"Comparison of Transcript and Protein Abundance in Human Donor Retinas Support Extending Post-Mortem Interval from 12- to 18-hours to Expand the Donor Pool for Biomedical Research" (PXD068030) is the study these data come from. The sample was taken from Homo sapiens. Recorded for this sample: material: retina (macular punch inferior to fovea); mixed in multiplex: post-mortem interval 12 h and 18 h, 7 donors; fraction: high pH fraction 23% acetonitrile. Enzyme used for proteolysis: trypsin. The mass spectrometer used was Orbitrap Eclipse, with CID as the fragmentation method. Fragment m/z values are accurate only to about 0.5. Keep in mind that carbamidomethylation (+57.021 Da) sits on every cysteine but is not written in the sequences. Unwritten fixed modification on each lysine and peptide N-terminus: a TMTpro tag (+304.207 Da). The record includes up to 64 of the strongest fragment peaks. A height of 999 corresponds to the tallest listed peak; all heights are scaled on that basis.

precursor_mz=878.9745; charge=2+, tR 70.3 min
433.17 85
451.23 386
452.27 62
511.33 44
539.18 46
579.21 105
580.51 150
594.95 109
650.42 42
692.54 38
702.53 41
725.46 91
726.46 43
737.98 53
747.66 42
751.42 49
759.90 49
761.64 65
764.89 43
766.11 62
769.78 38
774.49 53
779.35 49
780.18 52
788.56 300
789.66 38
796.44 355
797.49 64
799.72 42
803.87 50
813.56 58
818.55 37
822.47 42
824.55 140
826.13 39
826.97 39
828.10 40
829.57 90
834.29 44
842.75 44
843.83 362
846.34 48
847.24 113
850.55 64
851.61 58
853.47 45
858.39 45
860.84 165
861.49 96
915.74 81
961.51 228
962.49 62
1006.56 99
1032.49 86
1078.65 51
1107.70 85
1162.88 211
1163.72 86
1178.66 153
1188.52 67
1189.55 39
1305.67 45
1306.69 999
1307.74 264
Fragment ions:
* 433.17 = y_4-H2O+
* 451.23 = y_4+
* 452.27 = y_4+ isotope
* 579.21 = y_5+
* 650.42 = y_6+
* 725.46 = b_4+
* 726.46 = b_4+ isotope
* 751.42 = y_7+
* 796.44 = b_5+
* 797.49 = b_5+ isotope
* 846.34 = y_8-H2O+
* 961.51 = y_9+
* 962.49 = y_9+ isotope
* 1006.56 = b_7+
* 1032.49 = y_10+
* 1107.70 = b_8+
* 1178.66 = b_9+
* 1306.69 = b_10+
* 1307.74 = b_10+ isotope
Leading candidate: ASYVAPLTAQPATY - very likely
Elemental formula: C75[13C]7H126N16[15N]2O24
Matched intensity: 49%
From protein: RNA-binding protein 14 (RBM14, Q96PK6)
Protein positions: 224-237
Organism: Homo sapiens
Neutral mass: 1755.934 Da
Order not shown by the fragments: A1-V4, P6-L7, P11-Y14